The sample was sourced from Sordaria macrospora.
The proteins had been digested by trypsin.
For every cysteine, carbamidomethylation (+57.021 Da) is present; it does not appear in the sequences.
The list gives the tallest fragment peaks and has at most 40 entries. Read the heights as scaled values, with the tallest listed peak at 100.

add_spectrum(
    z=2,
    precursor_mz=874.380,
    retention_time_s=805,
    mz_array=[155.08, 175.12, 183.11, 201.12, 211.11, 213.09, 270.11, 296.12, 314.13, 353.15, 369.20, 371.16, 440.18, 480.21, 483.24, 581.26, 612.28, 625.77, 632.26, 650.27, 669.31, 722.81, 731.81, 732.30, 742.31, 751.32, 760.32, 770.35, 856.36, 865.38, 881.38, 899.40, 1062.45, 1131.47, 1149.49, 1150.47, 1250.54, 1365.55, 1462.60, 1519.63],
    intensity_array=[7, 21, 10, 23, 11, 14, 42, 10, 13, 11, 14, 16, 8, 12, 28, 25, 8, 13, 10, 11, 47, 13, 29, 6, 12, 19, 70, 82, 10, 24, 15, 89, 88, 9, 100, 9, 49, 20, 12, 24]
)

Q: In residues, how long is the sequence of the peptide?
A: Residues: 16.

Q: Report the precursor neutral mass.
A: First m/z − 1.00728, then × 2: 1746.745 Da.

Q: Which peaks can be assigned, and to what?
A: 155.08 internal-GP; 175.12 y1; 201.12 a2; 211.11 b2-H2O; 213.09 internal-PD; 270.11 internal-GPD; 296.12 internal-PDT-H2O; 314.13 internal-PDT; 369.20 y3; 371.16 internal-GPDT; 480.21 b5-H2O; 483.24 y4; 581.26 b6-H2O; 612.28 y5; 625.77 y11(2+); 669.31 y6; 722.81 y13-H2O(2+); 731.81 y13(2+); 751.32 y14-H2O(2+); 760.32 y14(2+); 770.35 y7; 865.38 p-H2O(2+); 881.38 y8-H2O; 899.40 y8; 1062.45 y9; 1131.47 y10-H2O; 1149.49 y10; 1250.54 y11; 1365.55 y12; 1462.60 y13; 1519.63 y14

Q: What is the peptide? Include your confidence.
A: EVGPDTSYETGENGHR
Confidence in the match: 0.99